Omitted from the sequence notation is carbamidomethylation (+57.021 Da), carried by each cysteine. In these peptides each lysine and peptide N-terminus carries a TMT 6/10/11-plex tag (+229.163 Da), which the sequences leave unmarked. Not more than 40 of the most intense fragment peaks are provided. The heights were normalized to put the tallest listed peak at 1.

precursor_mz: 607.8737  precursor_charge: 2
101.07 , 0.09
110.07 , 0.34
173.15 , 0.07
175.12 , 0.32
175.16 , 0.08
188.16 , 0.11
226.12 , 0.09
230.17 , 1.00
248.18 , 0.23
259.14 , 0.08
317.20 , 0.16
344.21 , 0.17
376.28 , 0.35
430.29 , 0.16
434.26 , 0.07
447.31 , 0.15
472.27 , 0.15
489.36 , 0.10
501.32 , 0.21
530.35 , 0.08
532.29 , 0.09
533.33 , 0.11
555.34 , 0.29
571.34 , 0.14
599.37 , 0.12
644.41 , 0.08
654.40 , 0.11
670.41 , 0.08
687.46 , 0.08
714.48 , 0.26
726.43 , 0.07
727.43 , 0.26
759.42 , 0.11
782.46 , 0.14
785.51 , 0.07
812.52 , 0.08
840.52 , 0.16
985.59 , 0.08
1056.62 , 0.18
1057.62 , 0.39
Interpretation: NQVVGLVTR
Confidence: very strong, 99%
Elemental formula: C50[13C]4H96N15[15N]O15; Error: -1.4 ppm; Bonds covered: 7 of 8; Protein match: H(+)/Cl(-) exchange transporter 7 (CLCN7, P51798); Location: 776-784; Taxon: Homo sapiens; Measured neutral mass: 1213.733 Da; Residues the ladder does not order: V7-T8
Peaks accounted for:
101.07 , 0.09 (Imm-Q)
110.07 , 0.34 (n/a)
173.15 , 0.07 (n/a)
175.12 , 0.32 (y_1)
175.16 , 0.08 (n/a)
188.16 , 0.11 (n/a)
226.12 , 0.09 (n/a)
230.17 , 1.00 (whole tag)
248.18 , 0.23 (n/a)
259.14 , 0.08 (y_2-NH3)
317.20 , 0.16 (n/a)
344.21 , 0.17 (b_1)
376.28 , 0.35 (n/a)
430.29 , 0.16 (n/a)
434.26 , 0.07 (n/a)
447.31 , 0.15 (n/a)
472.27 , 0.15 (b_2)
489.36 , 0.10 (n/a)
501.32 , 0.21 (n/a)
530.35 , 0.08 (n/a)
532.29 , 0.09 (n/a)
533.33 , 0.11 (n/a)
555.34 , 0.29 (n/a)
571.34 , 0.14 (b_3)
599.37 , 0.12 (n/a)
644.41 , 0.08 (y_6)
654.40 , 0.11 (n/a)
670.41 , 0.08 (b_4)
687.46 , 0.08 (n/a)
714.48 , 0.26 (n/a)
726.43 , 0.07 (n/a)
727.43 , 0.26 (b_5)
759.42 , 0.11 (n/a)
782.46 , 0.14 (n/a)
785.51 , 0.07 (n/a)
812.52 , 0.08 (a_6)
840.52 , 0.16 (b_6)
985.59 , 0.08 (n/a)
1056.62 , 0.18 (n/a)
1057.62 , 0.39 (n/a)

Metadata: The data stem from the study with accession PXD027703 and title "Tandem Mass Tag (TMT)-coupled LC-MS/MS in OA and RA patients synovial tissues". The analysed material came from Homo sapiens. The protease here was trypsin. Measured on Q Exactive (HCD).